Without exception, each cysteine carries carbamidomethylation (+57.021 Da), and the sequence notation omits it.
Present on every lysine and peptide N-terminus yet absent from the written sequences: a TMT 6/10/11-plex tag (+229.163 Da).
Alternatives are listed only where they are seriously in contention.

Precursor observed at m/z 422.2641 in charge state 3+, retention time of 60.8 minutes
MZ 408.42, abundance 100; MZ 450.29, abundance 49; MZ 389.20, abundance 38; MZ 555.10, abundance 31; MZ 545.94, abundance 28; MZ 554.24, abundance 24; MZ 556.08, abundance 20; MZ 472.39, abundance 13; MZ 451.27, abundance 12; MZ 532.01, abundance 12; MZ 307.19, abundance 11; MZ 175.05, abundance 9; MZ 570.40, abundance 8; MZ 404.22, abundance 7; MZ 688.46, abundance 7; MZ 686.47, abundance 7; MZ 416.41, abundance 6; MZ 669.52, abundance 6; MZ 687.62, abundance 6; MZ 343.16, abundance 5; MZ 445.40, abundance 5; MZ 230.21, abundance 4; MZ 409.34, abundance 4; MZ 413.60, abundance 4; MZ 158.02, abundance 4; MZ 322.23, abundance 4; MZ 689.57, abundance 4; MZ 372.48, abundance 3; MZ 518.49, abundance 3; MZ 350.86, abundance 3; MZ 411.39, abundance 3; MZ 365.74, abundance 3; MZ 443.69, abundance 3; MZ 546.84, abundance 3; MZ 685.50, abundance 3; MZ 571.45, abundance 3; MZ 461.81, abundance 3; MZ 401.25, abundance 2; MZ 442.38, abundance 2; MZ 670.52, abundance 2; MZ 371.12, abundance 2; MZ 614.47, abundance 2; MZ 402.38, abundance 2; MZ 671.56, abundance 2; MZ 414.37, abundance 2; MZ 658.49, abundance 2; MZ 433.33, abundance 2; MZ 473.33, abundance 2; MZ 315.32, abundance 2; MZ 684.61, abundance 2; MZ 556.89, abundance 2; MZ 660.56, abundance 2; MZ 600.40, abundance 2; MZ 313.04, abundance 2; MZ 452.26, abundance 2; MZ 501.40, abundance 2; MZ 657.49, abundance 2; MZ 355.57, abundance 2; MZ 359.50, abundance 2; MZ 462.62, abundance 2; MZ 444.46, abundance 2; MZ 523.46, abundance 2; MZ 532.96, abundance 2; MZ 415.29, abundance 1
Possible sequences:
#1 LKDAGFR, almost certain
Calculated mass: 1263.7705 Da
Precursor error: -0.0 ppm
Matched intensity: 44%
Bonds covered: 4 of 6
Measured neutral mass: 1263.770 Da
Residues whose order the peaks leave open: K2-D3, A4-G5
Fragment matches: 175.05 [y1+]; 322.23 [y2+]; 343.16 [b1+]; 408.42 [b3++]; 450.29 [y4+]; 451.27 [y4+ 13C]; 461.81 [y6++]; 472.39 [b5++]; 545.94 [b6++]

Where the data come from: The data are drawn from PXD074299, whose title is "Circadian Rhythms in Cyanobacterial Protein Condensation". Taxonomy: Synechococcus elongatus PCC 7942 = FACHB-805. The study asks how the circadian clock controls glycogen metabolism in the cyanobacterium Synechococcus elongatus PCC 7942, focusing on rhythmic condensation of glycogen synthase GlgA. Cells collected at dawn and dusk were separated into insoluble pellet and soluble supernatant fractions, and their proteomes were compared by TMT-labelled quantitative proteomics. enzyme=trypsin. Acquired on Orbitrap Fusion Lumos with CID. Expect fragment mass errors of up to 0.5 m/z.